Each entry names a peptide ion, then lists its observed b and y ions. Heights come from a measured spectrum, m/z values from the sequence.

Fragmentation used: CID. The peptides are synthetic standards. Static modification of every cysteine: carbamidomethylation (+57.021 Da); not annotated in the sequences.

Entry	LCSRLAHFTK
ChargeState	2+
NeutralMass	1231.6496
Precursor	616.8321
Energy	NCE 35
m/z | intensity | annotation
248.160 | 17 | y2
274.122 | 3 | b2
302.166 | 1 | y5^2+
351.192 | 2 | b6^2+
361.154 | 2 | b3
395.229 | 27 | y3
419.721 | 39 | b7^2+
436.759 | 4 | y7^2+
480.275 | 7 | y8^2+
493.255 | 43 | b8^2+
517.255 | 12 | b4
532.288 | 14 | y4
543.779 | 100 | b9^2+
560.290 | 18 | y9^2+
603.325 | 9 | y5
630.339 | 6 | b5
701.376 | 34 | b6
716.409 | 8 | y6
838.435 | 69 | b7
872.510 | 2 | y7
959.542 | 12 | y8
985.504 | 55 | b8
1086.551 | 15 | b9
1119.573 | 1 | y9

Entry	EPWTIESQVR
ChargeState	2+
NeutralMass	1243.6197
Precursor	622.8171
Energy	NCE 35
m/z | intensity | annotation
175.119 | 2 | y1
227.103 | 1 | b2
274.187 | 18 | y2
366.206 | 1 | y6^2+
402.246 | 16 | y3
413.182 | 1 | b3
489.278 | 100 | y4
509.769 | 66 | y8^2+
514.230 | 2 | b4
558.296 | 6 | y9^2+
618.321 | 68 | y5
627.314 | 1 | b5
731.405 | 67 | y6
756.356 | 2 | b6
832.452 | 41 | y7
843.388 | 1 | b7
971.447 | 1 | b8
1018.532 | 6 | y8
1070.515 | 1 | b9
1115.584 | 1 | y9

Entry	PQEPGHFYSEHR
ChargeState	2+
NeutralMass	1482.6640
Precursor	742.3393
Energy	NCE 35
m/z | intensity | annotation
226.119 | 7 | b2
312.178 | 13 | y2
355.161 | 25 | b3
397.185 | 1 | b7^2+
441.220 | 2 | y3
452.214 | 1 | b4
478.717 | 1 | b8^2+
488.225 | 2 | y7^2+
509.235 | 2 | b5
516.736 | 1 | y8^2+
522.233 | 1 | b9^2+
528.253 | 8 | y4
565.262 | 17 | y9^2+
586.754 | 1 | b10^2+
629.784 | 7 | y10^2+
646.294 | 10 | b6
655.283 | 1 | b11^2+
691.316 | 15 | y5
693.813 | 4 | y11^2+
793.363 | 9 | b7
838.384 | 19 | y6
956.426 | 7 | b8
975.443 | 8 | y7
1032.465 | 3 | y8
1043.458 | 1 | b9
1129.517 | 100 | y9
1172.501 | 17 | b10
1258.560 | 15 | y10
1309.560 | 8 | b11
1386.619 | 1 | y11

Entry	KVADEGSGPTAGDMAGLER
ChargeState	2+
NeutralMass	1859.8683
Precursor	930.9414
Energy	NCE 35
m/z | intensity | annotation
299.208 | 1 | b3
304.162 | 2 | y2
414.235 | 10 | b4
417.246 | 2 | y3
421.206 | 1 | b9^2+
460.219 | 2 | y9^2+
474.267 | 7 | y4
507.249 | 1 | b11^2+
543.277 | 5 | b5
545.304 | 8 | y5
559.269 | 1 | y11^2+
587.780 | 1 | y12^2+
593.273 | 1 | b13^2+
600.299 | 3 | b6
631.296 | 1 | y13^2+
676.345 | 49 | y6
687.331 | 9 | b7
694.312 | 1 | b15^2+
724.328 | 1 | y15^2+
744.352 | 10 | b8
779.364 | 2 | b17^2+
781.841 | 1 | y16^2+
791.372 | 6 | y7
817.360 | 4 | y17^2+
841.405 | 100 | b9
848.393 | 35 | y8
866.894 | 8 | y18^2+
919.430 | 10 | y9
942.453 | 2 | b10
1013.490 | 11 | b11
1020.478 | 3 | y10
1070.511 | 2 | b12
1117.531 | 29 | y11
1174.552 | 32 | y12
1185.538 | 30 | b13
1261.584 | 15 | y13
1316.579 | 3 | b14
1318.606 | 34 | y14
1387.616 | 4 | b15
1444.637 | 1 | b16
1447.648 | 29 | y15
1557.721 | 1 | b17
1562.675 | 5 | y16
1633.712 | 8 | y17
1686.764 | 5 | b18
1732.781 | 2 | y18